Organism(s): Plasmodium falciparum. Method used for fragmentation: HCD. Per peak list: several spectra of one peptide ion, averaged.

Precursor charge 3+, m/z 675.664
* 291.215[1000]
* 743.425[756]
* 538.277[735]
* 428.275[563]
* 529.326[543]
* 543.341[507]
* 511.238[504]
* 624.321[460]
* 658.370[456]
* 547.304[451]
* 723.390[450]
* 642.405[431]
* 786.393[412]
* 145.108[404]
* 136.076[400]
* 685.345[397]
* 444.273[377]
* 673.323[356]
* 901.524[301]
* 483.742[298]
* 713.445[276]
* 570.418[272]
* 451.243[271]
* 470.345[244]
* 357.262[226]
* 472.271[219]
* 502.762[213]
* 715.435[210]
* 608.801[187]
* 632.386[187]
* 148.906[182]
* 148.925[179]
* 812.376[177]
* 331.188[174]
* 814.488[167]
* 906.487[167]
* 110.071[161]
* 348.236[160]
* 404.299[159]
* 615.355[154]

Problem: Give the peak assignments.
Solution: {"291.215": "y1 +K(itraq4)", "451.243": "y2 +C(cam)", "538.277": "y3 +S", "685.345": "y4 +F", "786.393": "y5 +T", "511.238": "b3 +(itraq4)-NHD", "624.321": "b4 +L", "723.390": "b5 +V", "483.742": "b7^2+ +QD", "110.071": "immonium H", "145.108": "whole tag"}

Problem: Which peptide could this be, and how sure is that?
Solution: (itraq4)-NHDLVQDC(cam)LTFSC(cam)K(itraq4)
Est. probability: 99%